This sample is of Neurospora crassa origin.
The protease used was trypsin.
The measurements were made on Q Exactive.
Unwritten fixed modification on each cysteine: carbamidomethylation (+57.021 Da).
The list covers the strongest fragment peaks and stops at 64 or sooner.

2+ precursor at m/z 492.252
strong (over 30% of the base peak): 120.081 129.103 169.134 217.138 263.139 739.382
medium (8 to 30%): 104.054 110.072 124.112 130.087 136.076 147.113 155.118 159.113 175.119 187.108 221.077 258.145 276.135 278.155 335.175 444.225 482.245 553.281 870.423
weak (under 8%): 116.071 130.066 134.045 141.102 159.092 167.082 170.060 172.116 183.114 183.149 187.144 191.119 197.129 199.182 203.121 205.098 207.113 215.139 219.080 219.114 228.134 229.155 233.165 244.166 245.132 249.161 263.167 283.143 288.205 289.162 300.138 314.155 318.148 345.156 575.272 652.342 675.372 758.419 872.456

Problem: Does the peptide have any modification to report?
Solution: Negative.

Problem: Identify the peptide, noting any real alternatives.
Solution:
  IMSVAFGMK [90%]

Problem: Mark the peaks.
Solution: 147.11 is y1 | 278.16 is y2 | 335.18 is y3 | 482.25 is y4 | 553.28 is y5 | 739.38 is y7 | 870.42 is y8 | 245.13 is b2 | 129.10 is y1-H2O | 130.09 is y1-NH3 | 318.15 is y3-NH3 | 314.16 is b3-H2O | 217.14 is a2 | 159.11 is internal SV-CO | 187.11 is internal SV | 191.12 is internal AF-CO | 205.10 is internal FG | 219.08 is internal MS | 219.11 is internal AF | 258.15 is internal SVA | 276.14 is internal AFG | 104.05 is M immonium | 120.08 is F immonium